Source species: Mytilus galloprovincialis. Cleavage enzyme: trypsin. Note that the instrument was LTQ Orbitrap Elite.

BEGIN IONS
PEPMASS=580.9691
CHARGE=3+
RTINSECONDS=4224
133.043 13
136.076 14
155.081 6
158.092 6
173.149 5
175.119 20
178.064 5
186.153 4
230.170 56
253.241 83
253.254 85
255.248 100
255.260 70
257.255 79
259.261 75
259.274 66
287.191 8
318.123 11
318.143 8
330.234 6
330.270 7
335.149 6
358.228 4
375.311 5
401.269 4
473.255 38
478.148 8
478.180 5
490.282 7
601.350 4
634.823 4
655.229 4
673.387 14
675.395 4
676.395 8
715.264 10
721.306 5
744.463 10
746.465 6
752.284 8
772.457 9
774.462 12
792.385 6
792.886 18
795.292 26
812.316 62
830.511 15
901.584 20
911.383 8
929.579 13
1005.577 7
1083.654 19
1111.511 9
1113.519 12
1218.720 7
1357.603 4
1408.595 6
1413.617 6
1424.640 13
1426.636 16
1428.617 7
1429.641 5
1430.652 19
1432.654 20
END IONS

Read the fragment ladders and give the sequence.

For the precursor at m/z 580.9691 in charge state 3+, the neutral mass is 1739.885 Da.

y ions in order from the C-terminus, measured from water plus a proton (19.018):
y1 175.119: +156.101 = R
y2 335.149: +160.030 = C(+57.02)
y? 715.264: +380.115 = a gap of unknown composition
y? 812.316: +97.052 = P
y? 911.383: +99.067 = V
Spacing between the final y ion and MH+: 829.51 = a gap of unknown composition

The b series is read from the N-terminus and starts from a proton (1.007):
b1 287.191: +286.184 = G with the terminal +229.16
b2 358.228: +71.037 = A
b3 473.255: +115.027 = D
b4 830.511: +357.256 = K(+229.16)
b5 929.579: +99.068 = V
b7 1083.654: +154.075 = a gap consistent with G + P

Between the cleavages of b 1083.654 and y 715.264, by the precursor mass: 57.02 = G
Between the cleavages of b 1083.654 and y 335.149, by the precursor mass: 323.10 = a gap consistent with C(+57.02) + Y

Partial sequence: [TMT6plex]-GADK[TMT6plex]VPG[323.10 Da]C[Carbamidomethyl]R.

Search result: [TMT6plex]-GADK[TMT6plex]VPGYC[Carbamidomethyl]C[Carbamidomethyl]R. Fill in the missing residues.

The gap of 323.10 is YC[Carbamidomethyl], calculated 323.094.
Total: 1739.885 Da calculated, 1739.885 Da from the precursor.

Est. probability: 0.99
Fragment annotation: 812.316 y6, 230.170 tag ion, 473.255 b3, 795.292 y6-NH3, 901.584 a5, 175.119 y1, 1083.654 b7, 830.511 b4, 136.076 immonium Y, 133.043 immonium C(cam), 929.579 b5, 318.123 y2-NH3, 715.264 y5, 318.143 int PGY, 911.383 y7, 478.148 y3-NH3, 287.191 b1, 335.149 y2, 158.092 y1-NH3, 330.234 a2, 634.823 y8++, 358.228 b2